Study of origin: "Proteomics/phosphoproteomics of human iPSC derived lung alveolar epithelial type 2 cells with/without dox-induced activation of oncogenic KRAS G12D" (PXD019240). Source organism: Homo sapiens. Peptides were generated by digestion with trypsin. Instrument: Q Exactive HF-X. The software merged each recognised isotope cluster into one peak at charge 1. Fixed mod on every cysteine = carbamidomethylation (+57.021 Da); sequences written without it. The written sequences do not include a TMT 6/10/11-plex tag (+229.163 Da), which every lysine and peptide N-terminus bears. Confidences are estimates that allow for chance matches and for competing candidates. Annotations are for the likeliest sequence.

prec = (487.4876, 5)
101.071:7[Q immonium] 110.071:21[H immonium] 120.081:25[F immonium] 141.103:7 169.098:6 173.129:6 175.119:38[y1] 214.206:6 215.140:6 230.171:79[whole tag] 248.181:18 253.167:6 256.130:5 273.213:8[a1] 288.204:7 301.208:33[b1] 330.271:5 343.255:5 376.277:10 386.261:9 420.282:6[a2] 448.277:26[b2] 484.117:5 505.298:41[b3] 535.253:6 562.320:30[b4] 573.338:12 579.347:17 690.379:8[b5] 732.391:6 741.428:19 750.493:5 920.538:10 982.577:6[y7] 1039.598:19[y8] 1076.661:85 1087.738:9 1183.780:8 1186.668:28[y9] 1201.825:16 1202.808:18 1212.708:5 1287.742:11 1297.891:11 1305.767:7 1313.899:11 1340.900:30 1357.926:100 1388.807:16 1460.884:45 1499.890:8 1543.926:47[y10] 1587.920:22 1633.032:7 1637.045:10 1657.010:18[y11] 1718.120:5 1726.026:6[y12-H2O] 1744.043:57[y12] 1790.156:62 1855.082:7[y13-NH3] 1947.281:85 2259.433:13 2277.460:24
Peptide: AFGGQSLKFGKGGQAHR
Reliability: 99%
Modified residues: only the fixed ones; Calculated mass: 2432.4009 Da; Mass error: +0.3 ppm; Matched intensity: 39%; Bonds covered: 11 of 16; Measured neutral mass: 2432.402 Da